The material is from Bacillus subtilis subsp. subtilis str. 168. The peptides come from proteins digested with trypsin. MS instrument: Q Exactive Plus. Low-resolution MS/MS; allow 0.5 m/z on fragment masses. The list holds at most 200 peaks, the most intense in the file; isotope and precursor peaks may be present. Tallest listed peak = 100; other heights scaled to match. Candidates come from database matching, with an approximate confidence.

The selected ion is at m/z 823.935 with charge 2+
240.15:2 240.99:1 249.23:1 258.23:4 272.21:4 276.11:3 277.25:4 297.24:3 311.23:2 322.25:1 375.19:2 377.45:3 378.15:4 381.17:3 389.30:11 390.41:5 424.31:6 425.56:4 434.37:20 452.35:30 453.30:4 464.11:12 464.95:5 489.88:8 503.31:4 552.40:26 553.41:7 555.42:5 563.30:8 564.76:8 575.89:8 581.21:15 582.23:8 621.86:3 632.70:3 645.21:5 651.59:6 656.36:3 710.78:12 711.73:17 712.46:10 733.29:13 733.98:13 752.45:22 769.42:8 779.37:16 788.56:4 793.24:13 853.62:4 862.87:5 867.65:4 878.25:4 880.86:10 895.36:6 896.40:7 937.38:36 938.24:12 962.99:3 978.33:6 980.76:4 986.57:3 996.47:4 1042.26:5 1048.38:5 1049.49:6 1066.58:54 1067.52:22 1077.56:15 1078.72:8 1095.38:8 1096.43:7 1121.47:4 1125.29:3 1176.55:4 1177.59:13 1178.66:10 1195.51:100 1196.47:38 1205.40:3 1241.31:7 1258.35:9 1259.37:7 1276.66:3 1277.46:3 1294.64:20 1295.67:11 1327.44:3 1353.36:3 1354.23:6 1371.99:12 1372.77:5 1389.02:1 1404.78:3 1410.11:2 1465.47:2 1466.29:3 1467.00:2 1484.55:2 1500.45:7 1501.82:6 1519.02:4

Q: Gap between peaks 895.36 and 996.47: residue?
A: gap=101.11; residue=threonine (T); residue mass=101.05

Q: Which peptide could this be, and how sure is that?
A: [Gln->pyro-Glu]-QIKVEEGQTVYIEK - 0.99

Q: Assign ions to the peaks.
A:
1195.51 → y10
1066.58 → y9
1196.47 → y10 isotope
937.38 → y8
452.35 → b4
552.40 → y4
1067.52 → y9 isotope
752.45 → y6
434.37 → b4-H2O
1294.64 → y11
581.21 → b5
1077.56 → b10-H2O
1177.59 → y10-H2O
938.24 → y8 isotope
1371.99 → b12
389.30 → y3
1295.67 → y11 isotope
1178.66 → y10-H2O isotope
563.30 → b5-H2O
424.31 → a4
895.36 → b8
651.59 → y5
1049.49 → y9-NH3
453.30 → b4 isotope
996.47 → b9
258.23 → y2-H2O
276.11 → y2
1404.78 → y12-H2O
1276.66 → y11-H2O

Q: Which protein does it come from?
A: Large ribosomal subunit protein bL21 (rplU, P26908), residues 11 to 24.

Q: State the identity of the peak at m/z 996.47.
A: m/z 996.47: b9, the first 9 residues (QIKVEEGQT), charge 1+.

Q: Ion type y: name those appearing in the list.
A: y2, y3, y4, y5, y6, y8, y9, y10 and y11.

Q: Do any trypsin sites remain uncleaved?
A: The peptide has 1, after K3.